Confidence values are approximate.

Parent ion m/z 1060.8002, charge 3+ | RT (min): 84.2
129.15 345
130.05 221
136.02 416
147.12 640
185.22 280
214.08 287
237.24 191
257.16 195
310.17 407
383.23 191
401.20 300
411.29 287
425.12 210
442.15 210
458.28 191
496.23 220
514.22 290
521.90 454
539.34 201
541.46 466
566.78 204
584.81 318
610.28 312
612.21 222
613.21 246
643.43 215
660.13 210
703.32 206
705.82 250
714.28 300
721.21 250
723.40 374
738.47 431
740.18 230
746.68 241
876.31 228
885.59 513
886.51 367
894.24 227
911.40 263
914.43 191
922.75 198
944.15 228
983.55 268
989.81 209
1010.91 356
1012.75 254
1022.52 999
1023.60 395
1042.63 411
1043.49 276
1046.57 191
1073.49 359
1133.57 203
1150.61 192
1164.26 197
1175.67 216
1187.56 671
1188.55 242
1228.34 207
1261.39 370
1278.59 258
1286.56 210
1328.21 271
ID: VNNNADRC[Carbamidomethyl]ENS[Phospho]SFTNVQQHFQAQTYK (prob. 0.40); VNNNADRC[Carbamidomethyl]ENSS[Phospho]FTNVQQHFQAQTYK (prob. 0.40); VNNNADRC[Carbamidomethyl]ENSSFT[Phospho]NVQQHFQAQTYK (prob. 0.20)
Source protein: G protein-coupled receptor GPR1 (GPR1, Q12361); Position in protein: 582-607; Measured neutral mass: 3179.379 Da
Peaks accounted for (top candidate):
129.15 345 y(1)-H2O
130.05 221 ?
136.02 416 imm Y
147.12 640 y(1)
185.22 280 ?
214.08 287 b(2)
237.24 191 ?
257.16 195 b(5)^2
310.17 407 y(2)
383.23 191 ?
401.20 300 ?
411.29 287 y(3)
425.12 210 b(4)-NH3
442.15 210 b(4)
458.28 191 ?
496.23 220 b(5)-NH3
514.22 290 ?
521.90 454 ?
539.34 201 y(4)
541.46 466 ?
566.78 204 ?
584.81 318 ?
610.28 312 y(5)
612.21 222 ?
613.21 246 ?
643.43 215 ?
660.13 210 ?
703.32 206 ?
705.82 250 ?
714.28 300 ?
721.21 250 b(12)^2
723.40 374 ?
738.47 431 y(6)
740.18 230 ?
746.68 241 y(18)^3 or y(12)^2
876.31 228 ?
885.59 513 y(7)
886.51 367 y(7)+i
894.24 227 ?
911.40 263 ?
914.43 191 ?
922.75 198 ?
944.15 228 ?
983.55 268 ?
989.81 209 y(24)^3
1010.91 356 ?
1012.75 254 ?
1022.52 999 y(8)
1023.60 395 y(8)+i
1042.63 411 ?
1043.49 276 ?
1046.57 191 ?
1073.49 359 b(9)
1133.57 203 y(9)-NH3
1150.61 192 y(9)
1164.26 197 ?
1175.67 216 ?
1187.56 671 b(10)
1188.55 242 b(10)+i
1228.34 207 y(20)-H3PO4^2
1261.39 370 ?
1278.59 258 y(10)
1286.56 210 ?
1328.21 271 ?

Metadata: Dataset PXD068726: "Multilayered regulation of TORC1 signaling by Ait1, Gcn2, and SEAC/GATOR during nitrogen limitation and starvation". The sample was sourced from Saccharomyces cerevisiae. Digestion was done with trypsin. Tandem mass spectra were obtained on Orbitrap Fusion Lumos. Fragment m/z values are accurate only to about 0.5.